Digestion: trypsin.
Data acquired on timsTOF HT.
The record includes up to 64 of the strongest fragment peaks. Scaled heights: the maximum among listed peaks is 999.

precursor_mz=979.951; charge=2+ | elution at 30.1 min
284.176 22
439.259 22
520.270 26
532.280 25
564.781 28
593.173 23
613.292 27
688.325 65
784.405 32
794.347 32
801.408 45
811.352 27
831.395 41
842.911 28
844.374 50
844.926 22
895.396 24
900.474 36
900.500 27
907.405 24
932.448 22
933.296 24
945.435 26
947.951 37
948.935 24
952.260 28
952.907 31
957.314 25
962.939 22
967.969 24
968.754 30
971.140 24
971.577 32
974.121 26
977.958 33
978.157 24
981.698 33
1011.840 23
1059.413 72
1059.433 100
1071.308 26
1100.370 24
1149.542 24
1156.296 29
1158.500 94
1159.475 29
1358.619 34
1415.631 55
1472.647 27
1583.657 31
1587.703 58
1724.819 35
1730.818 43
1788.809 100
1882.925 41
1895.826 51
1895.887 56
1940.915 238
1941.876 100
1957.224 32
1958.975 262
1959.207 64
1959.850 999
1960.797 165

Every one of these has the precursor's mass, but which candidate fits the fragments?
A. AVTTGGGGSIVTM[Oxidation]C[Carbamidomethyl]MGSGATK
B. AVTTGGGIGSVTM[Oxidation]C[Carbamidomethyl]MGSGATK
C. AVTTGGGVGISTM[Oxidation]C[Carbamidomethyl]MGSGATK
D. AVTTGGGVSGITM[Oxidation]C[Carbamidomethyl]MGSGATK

Chosen: A (AVTTGGGGSIVTM[Oxidation]C[Carbamidomethyl]MGSGATK).

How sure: 90%
Lower-ranked matches: AVTTGGGGSIVTMC[Carbamidomethyl]M[Oxidation]GSGATK (prob. 10%)
Peak annotations (top candidate):
y6: 520.270
y8: 811.352
y10: 1059.433
y11: 1158.500
y13: 1358.619
y14: 1415.631
y15: 1472.647
y18++: 844.374
y19: 1788.809
b9: 688.325
b10: 801.408
b11: 900.474
b17: 1583.657
precursor-CH4SO++: 947.951